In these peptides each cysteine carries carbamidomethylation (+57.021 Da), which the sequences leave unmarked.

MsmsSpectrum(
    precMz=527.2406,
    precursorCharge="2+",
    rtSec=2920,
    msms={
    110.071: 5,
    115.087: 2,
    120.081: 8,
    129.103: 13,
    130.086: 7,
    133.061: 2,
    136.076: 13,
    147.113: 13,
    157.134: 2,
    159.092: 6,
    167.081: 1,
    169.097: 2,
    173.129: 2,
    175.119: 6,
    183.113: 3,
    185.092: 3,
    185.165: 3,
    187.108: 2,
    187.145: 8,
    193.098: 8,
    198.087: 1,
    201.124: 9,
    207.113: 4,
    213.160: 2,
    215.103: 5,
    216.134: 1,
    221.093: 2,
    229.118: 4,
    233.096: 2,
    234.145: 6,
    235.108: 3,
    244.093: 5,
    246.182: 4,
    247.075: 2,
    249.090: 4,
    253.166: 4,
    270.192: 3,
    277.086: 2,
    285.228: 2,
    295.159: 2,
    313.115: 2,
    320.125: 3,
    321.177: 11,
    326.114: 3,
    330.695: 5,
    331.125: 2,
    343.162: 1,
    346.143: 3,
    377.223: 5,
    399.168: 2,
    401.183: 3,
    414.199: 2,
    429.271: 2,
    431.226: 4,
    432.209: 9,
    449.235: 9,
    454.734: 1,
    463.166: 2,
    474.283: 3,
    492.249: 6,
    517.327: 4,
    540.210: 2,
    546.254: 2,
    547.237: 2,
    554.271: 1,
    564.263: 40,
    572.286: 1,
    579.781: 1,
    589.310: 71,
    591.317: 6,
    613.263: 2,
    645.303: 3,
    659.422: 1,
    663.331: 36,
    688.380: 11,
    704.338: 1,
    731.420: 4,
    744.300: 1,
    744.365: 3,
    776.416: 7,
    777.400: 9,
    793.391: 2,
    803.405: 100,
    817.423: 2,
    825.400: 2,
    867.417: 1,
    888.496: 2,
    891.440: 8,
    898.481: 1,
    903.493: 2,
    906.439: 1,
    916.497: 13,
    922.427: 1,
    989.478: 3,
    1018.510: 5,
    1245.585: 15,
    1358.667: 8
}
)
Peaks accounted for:
* 129.103 = y1-18
* 130.086 = y1-17
* 147.113 = y1
* 159.092 = W immonium
* 246.182 = y2
* 249.090 = a2
* 277.086 = b2
* 377.223 = y3
* 399.168 = b3-64
* 463.166 = b3
* 492.249 = y4
* 591.317 = y5
* 613.263 = b5-64
* 744.300 = b6-64
* 777.400 = y6
* 906.439 = y7
Candidates, best first: {"M(+15.99)EWVDMVK": "strong, 90%"}
Chemical formula: C46H72N10O14S2
Protein match: Chaperonin GroEL (groL, A0A0B7GQ81)
Observed mass: 1052.467 Da
Stretches of unproven order: none
Likely interfering peptide: LRGFDVDLVDQSSK, charge 3, m/z 526.94; its peaks: y2 234.145, b2 270.192, y3 321.177, y4 449.235, b4 474.283, y5 564.263, b5 589.310, y6 663.331, b6 688.380, y7 776.416, b7 803.405, y8 891.440

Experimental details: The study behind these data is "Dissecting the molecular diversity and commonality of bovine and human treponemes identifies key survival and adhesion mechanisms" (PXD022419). Sample details: organism: Treponema phagedenis; material: cell pellet. The peptides come from proteins digested with trypsin. Run on Q Exactive.